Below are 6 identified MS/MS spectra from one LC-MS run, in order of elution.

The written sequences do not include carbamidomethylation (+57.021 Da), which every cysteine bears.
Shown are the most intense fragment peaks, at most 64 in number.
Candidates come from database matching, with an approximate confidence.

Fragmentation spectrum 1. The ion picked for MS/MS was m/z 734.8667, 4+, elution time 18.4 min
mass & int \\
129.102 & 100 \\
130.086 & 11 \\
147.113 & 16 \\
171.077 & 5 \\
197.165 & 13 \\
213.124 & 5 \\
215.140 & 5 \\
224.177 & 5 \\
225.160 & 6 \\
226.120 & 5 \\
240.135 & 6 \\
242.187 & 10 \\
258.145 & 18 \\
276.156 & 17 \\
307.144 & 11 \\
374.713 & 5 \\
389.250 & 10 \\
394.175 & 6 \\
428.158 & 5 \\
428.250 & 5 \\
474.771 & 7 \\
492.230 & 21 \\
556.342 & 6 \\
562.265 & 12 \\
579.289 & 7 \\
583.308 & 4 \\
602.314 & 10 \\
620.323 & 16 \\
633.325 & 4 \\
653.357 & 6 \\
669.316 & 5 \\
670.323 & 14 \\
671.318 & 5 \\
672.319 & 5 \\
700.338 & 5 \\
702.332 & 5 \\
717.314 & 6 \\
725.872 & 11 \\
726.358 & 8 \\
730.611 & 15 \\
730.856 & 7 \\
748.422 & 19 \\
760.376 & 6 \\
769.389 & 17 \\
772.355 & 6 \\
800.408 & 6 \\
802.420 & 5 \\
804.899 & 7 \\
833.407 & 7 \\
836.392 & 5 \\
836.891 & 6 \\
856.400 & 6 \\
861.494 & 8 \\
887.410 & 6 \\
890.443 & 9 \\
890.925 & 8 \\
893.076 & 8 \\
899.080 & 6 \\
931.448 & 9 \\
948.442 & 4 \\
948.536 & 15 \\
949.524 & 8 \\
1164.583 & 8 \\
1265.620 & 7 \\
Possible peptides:
1) KIEGKDEKNDNGASGQTSESIKKSEEK	99%
Explained intensity: 69%
Stretches of unproven order: K1-I2, E3-G4, D6-E7, N9-D10, G15-Q16, T17-E19, S24-E25
Fragment annotation: 147.11 y1, 276.16 y2, 492.23 y4, 620.32 y5, 748.42 y6, 374.71 y6^2+, 861.49 y7, 948.54 y8, 474.77 y8^2+, 633.33 y11^2+, 725.87 y13^2+, 769.39 y14^2+, 804.90 y15^2+, 833.41 y16^2+, 890.44 y17^2+, 670.32 y19^3+, 899.08 y25^3+, 242.19 b2, 428.25 b4, 556.34 b5, 800.41 b7, 579.29 b10^2+, 700.34 b13^2+, 836.39 b16^2+, 129.10 y1-H2O, 130.09 y1-NH3, 258.15 y2-H2O, 602.31 y5-H2O, 760.38 y14-H2O^2+, 224.18 b2-H2O, 225.16 b2-NH3, 653.36 b6-H2O, 730.61 p-NH3^4+, 730.86 p-NH3^4+ iso1, 836.89 b16^2+ iso1

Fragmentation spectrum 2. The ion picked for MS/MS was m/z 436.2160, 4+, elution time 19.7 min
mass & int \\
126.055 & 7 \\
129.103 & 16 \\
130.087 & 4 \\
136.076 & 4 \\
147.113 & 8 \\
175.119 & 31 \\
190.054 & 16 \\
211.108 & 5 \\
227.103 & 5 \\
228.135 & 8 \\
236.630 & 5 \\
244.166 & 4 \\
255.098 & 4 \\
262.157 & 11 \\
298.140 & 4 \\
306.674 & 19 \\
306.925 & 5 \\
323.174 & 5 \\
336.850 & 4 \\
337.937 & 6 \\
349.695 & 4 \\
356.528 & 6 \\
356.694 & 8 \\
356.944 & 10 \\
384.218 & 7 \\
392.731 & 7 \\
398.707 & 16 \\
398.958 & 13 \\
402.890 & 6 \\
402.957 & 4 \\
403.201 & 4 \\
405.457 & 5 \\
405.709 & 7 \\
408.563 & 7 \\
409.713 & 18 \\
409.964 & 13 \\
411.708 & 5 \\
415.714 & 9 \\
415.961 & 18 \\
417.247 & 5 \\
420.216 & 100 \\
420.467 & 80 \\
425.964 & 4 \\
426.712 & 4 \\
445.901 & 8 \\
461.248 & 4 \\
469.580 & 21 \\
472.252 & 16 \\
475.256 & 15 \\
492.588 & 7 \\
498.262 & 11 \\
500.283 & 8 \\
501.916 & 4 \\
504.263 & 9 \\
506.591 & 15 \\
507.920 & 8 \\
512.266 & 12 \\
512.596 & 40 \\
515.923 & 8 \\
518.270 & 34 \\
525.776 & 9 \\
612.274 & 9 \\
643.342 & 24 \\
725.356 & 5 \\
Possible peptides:
1) [Acetyl]-M[Oxidation]EAERGPERRPAER	98%
Explained intensity: 46%
Stretches of unproven order: A3-E4, G6-E8, P11-E13
Fragment annotation: 175.12 y1, 472.25 y4, 236.63 y4^2+, 392.73 y6^2+, 262.16 y6^3+, 356.53 y9^3+, 408.56 y10^3+, 475.26 y12^3+, 356.69 y12^4+, 518.27 y13^3+, 190.05 b1, 384.22 y6-NH3^2+, 525.78 y9-NH3^2+, 255.10 b2-CH4SO, 420.22 p-CH4SO^4+, 298.14 PAE internal, 356.94 y12^4+ iso1, 420.47 p-CH4SO^4+ iso1

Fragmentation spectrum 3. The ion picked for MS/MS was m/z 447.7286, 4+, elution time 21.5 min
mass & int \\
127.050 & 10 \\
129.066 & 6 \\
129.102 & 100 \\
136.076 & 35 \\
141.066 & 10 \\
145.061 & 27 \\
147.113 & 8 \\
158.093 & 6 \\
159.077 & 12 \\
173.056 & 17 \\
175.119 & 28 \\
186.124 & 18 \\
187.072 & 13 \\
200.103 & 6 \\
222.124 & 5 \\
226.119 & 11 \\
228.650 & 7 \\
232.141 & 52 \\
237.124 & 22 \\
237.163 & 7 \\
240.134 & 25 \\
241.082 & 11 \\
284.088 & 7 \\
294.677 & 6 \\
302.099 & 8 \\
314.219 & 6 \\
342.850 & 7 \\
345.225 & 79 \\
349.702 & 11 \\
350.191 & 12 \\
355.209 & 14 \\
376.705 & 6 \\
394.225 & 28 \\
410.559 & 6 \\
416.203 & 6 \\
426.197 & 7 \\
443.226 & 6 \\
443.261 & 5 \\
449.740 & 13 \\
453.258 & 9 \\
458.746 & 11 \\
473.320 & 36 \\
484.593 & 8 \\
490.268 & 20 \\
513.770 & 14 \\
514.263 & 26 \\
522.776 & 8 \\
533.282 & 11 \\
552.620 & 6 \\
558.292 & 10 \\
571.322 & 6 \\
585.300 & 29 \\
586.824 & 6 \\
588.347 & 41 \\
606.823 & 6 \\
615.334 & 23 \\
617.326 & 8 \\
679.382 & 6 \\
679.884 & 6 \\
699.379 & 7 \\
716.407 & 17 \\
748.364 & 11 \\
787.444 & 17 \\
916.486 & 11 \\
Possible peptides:
1) DGEEKGKQEAQDKLGR	99%
Explained intensity: 63%
Stretches of unproven order: none
Fragment annotation: 175.12 y1, 232.14 y2, 345.23 y3, 473.32 y4, 237.16 y4^2+, 588.35 y5, 294.68 y5^2+, 716.41 y6, 787.44 y7, 394.23 y7^2+, 916.49 y8, 458.75 y8^2+, 522.78 y9^2+, 586.82 y10^2+, 615.33 y11^2+, 410.56 y11^3+, 679.38 y12^2+, 453.26 y12^3+, 558.29 y15^3+, 173.06 b2, 302.10 b3, 158.09 y1-NH3, 228.65 y4-NH3^2+, 571.32 y5-NH3, 699.38 y6-NH3, 349.70 y6-H2O^2+, 350.19 y6-NH3^2+, 449.74 y8-H2O^2+, 513.77 y9-H2O^2+, 514.26 y9-NH3^2+, 606.82 y11-NH3^2+, 284.09 b3-H2O, 145.06 a2, 443.23 p-H2O^4+, 159.08 GE-CO internal, 186.12 KG internal, 187.07 GE internal, 200.10 AQ internal, 314.22 KGK internal, 443.26 EKGK internal, 679.88 y12^2+ iso1

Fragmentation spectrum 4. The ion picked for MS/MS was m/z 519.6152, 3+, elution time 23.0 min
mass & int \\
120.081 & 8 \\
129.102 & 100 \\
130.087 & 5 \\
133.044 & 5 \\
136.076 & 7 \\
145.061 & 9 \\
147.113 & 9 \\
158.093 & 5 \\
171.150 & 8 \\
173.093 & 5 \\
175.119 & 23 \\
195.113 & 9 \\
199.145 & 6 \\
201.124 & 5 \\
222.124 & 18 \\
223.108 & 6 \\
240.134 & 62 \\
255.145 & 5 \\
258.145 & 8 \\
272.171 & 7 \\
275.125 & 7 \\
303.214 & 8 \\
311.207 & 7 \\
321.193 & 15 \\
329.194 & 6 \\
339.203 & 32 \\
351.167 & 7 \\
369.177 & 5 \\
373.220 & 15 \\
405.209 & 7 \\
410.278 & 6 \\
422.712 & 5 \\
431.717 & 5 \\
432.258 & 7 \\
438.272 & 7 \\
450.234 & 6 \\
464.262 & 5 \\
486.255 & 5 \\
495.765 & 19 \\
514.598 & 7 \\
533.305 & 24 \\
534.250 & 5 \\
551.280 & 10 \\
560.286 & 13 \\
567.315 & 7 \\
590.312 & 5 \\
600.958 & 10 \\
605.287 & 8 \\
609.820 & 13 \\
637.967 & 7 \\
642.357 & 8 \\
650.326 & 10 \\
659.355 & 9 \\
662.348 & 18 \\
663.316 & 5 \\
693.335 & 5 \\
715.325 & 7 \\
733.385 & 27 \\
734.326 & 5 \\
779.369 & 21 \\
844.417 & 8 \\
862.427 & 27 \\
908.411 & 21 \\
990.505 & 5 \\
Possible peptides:
1) [Gln->pyro-Glu]-QKVVEKEAETERK	99%
Explained intensity: 64%
Stretches of unproven order: Q1-K2
Fragment annotation: 147.11 y1, 303.21 y2, 432.26 y3, 533.31 y4, 662.35 y5, 733.39 y6, 862.43 y7, 431.72 y7^2+, 495.77 y8^2+, 560.29 y9^2+, 609.82 y10^2+, 659.36 y11^2+, 240.13 b2, 339.20 b3, 438.27 b4, 567.32 b5, 129.10 y1-H2O, 130.09 y1-NH3, 844.42 y7-H2O, 422.71 y7-H2O^2+, 551.28 y9-H2O^2+, 222.12 b2-H2O, 223.11 b2-NH3, 321.19 b3-H2O, 311.21 a3, 410.28 a4, 171.15 VV-CO internal, 199.15 VV internal, 258.15 EK internal, 486.26 VEKE internal

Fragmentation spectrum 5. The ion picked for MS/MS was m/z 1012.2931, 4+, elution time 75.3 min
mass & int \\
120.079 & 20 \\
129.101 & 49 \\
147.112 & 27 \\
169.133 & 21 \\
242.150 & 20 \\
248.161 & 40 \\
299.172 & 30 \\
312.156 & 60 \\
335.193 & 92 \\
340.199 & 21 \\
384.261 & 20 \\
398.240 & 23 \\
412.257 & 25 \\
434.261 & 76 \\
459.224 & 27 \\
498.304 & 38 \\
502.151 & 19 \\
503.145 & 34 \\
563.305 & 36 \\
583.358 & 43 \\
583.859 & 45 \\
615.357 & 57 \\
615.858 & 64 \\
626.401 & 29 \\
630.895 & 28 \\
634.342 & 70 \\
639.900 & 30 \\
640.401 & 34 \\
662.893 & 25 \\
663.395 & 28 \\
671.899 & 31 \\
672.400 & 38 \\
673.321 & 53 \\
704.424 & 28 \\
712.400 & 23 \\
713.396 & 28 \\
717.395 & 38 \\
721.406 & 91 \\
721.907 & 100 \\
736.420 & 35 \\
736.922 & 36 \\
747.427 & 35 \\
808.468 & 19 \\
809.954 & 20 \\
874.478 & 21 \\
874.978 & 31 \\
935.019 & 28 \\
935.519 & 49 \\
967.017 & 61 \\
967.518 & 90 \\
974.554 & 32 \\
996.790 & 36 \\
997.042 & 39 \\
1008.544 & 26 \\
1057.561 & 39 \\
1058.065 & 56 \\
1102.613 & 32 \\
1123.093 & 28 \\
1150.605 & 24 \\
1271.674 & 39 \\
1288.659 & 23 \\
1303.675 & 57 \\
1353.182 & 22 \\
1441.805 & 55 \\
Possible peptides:
1) IIRDKGTM[Oxidation]LGKIEFEGQPVDFVDPNKQNLIAEVSTK	99%
Explained intensity: 67%
Stretches of unproven order: I1-D4, G6-K11, G16-Q17, P18-D23, P24-N25, N28-L29
Fragment annotation: 147.11 y1, 248.16 y2, 335.19 y3, 434.26 y4, 563.31 y5, 634.34 y6, 747.43 y7, 974.55 y9, 1102.61 y10, 615.86 y11^2+, 1441.81 y13, 721.41 y13^2+, 1057.56 y19^2+, 498.30 b4, 626.40 b5, 615.36 b11^2+, 671.90 b12^2+, 736.42 b13^2+, 809.95 b14^2+, 874.48 b15^2+, 967.02 b17^2+, 129.10 y1-H2O, 712.40 y13-H2O^2+, 662.89 b12-H2O^2+, 312.16 PVD internal, 340.20 PNK internal, 412.26 NLIA internal, 459.22 PVDF internal, 673.32 PVDFVD internal, 120.08 immonium F, 663.40 b12-H2O^2+ iso1, 672.40 b12^2+ iso1, 721.91 y13^2+ iso1, 736.92 b13^2+ iso1, 874.98 b15^2+ iso1, 967.52 b17^2+ iso1, 1058.07 y19^2+ iso1

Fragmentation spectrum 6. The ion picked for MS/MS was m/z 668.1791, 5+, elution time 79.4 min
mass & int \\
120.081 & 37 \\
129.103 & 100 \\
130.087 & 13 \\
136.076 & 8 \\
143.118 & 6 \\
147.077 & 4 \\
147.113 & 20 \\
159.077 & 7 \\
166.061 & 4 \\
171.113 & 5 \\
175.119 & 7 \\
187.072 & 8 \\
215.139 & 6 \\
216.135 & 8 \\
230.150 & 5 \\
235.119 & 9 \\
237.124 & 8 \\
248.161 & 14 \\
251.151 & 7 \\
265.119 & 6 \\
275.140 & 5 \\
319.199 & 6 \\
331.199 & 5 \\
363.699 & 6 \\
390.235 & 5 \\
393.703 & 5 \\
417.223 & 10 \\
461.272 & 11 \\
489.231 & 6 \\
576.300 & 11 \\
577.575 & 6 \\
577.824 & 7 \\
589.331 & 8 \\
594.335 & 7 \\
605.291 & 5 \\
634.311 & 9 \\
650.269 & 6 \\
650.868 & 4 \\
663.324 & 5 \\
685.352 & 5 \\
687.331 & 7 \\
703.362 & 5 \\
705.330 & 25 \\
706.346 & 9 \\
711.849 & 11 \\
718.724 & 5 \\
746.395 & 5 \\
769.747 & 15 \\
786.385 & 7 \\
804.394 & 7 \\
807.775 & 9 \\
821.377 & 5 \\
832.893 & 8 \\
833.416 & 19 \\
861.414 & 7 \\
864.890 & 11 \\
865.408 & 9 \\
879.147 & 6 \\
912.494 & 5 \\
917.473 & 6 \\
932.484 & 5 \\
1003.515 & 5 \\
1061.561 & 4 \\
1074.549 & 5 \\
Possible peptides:
1) SSKGELTTLIHQLQEKDKLLAAVKEDAAATK	90%
Explained intensity: 38%
Stretches of unproven order: S1-E5, L6-T7, T8-L19, L20-V23, K24-E25
Fragment annotation: 147.11 y1, 248.16 y2, 319.20 y3, 390.24 y4, 461.27 y5, 576.30 y6, 417.22 y8^2+, 594.34 y12^2+, 489.23 b5, 703.36 b7, 129.10 y1-H2O, 130.09 y1-NH3, 230.15 y2-H2O, 687.33 y7-H2O, 685.35 b7-H2O, 393.70 b8-H2O^2+, 147.08 a2

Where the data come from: The biological material was derived from Homo sapiens. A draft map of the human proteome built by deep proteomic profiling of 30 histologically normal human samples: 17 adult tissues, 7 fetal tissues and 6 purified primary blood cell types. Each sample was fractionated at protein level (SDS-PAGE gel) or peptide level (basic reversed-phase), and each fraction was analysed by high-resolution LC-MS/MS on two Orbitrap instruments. Sample conditions: clinical group: histologically normal; time: fetal; material: liver; extract: basic reversed-phase peptide fractionation; method: basic reversed-phase fractionation, LTQ Orbitrap Elite; fraction: 19. Digestion was done with trypsin. MS2 fragmentation method: HCD.